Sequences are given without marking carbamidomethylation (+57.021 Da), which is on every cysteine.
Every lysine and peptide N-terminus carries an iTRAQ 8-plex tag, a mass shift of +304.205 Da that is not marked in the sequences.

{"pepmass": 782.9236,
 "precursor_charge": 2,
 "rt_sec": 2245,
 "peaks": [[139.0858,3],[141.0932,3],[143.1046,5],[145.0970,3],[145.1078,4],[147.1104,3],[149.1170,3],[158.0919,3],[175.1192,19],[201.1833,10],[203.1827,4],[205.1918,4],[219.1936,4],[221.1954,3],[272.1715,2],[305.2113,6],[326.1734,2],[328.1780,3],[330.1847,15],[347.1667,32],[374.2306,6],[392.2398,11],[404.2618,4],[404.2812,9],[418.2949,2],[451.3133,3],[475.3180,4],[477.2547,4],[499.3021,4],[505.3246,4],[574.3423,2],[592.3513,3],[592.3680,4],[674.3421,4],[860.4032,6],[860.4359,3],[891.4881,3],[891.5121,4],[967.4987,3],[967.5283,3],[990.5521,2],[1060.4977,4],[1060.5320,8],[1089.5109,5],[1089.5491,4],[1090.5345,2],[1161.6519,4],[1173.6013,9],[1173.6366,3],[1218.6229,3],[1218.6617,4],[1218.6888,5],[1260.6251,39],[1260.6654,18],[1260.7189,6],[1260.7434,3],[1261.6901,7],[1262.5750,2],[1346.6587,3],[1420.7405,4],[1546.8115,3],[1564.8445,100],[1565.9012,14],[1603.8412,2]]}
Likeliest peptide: SLSLGEVLDGDR
Assignment confidence: confident, 99%
Mods: only the fixed ones
Calculated mass: 1563.8411 Da
Protein: Transmembrane 9 superfamily member (TM9SF1, A0ABI8A220)
Order not shown by the fragments: G5-E6, V7-D9, G10-D11
Identified fragments:
158.0919  y1-NH3
175.1192  y1
305.2113  cleaved tag
347.1667  y3
392.2398  b1
505.3246  b2
574.3423  b3-H2O
592.3680  b3
674.3421  y6
860.4032  y8
891.5121  b6
1060.5320  y10
1173.6013  y11
1218.6888  b9
1564.8445  p

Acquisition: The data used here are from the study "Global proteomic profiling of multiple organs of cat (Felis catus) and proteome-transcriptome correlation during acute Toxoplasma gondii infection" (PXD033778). Sample from Felis catus. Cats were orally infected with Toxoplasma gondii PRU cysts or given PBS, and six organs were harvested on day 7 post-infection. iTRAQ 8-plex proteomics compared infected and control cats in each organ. Recorded for this sample: time: 7 days post-infection. Digestion was done with trypsin. Acquisition was done on TripleTOF 5600.